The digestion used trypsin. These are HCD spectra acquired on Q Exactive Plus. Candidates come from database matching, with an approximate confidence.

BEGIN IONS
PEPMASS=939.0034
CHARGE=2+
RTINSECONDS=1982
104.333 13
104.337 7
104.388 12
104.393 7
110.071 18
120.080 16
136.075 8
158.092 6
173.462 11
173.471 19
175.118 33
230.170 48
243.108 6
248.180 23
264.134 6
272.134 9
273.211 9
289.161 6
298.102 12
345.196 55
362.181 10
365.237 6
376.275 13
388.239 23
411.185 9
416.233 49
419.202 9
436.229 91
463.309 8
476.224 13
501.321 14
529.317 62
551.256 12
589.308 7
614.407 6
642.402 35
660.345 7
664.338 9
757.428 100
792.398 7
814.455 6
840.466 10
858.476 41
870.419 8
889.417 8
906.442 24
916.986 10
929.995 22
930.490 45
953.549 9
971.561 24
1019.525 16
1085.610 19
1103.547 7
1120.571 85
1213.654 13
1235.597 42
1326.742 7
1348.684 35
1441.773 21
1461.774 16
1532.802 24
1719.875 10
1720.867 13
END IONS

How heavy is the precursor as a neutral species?
Using (m/z − 1.00728) × 2, the mass is 1875.992 Da.

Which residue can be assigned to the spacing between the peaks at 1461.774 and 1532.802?
The difference is 71.028, which corresponds to alanine (A), residue mass 71.037.

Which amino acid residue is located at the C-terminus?
Arginine (R)

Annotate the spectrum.
120.080: F immonium
158.092: y(1)-NH3
175.118: y(1)
230.170: cleaved tag
243.108: int NQ
272.134: y(2)-NH3
289.161: y(2)
345.196: b(1)
388.239: a(2)
416.233: b(2)
419.202: y(3)-NH3
436.229: y(3)
501.321: a(3)
529.317: b(3)
551.256: y(4)
614.407: a(4)
642.402: b(4)
664.338: y(5)
757.428: b(5)
792.398: y(6)
840.466: b(6)-H2O
858.476: b(6)
889.417: y(7)-NH3
906.442: y(7)
929.995: prec-H2O 2+
930.490: prec-NH3 2+
953.549: b(7)-H2O
971.561: b(7)
1019.525: y(8)
1085.610: b(8)
1103.547: y(9)-NH3
1120.571: y(9)
1213.654: b(9)
1235.597: y(10)
1326.742: b(10)
1348.684: y(11)
1441.773: b(11)
1461.774: y(12)
1532.802: y(13)

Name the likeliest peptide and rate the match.
#1 (+229.16)-DALLDTINQLDFNR	very high, 99%

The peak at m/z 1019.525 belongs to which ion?
That's y(8) at m/z 1019.525, in other words the last 8 residues (INQLDFNR), charge 1+.

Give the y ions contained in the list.
y1, y2, y3, y4, y5, y6, y7, y8, y9, y10, y11, y12 and y13.

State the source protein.
Putative cap-binding protein (CTHT_0061970, G0SE05, Chaetomium thermophilum), residues 341 to 354.

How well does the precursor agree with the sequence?
That is an error of +1.6 ppm, since the calculated m/z is 939.0019.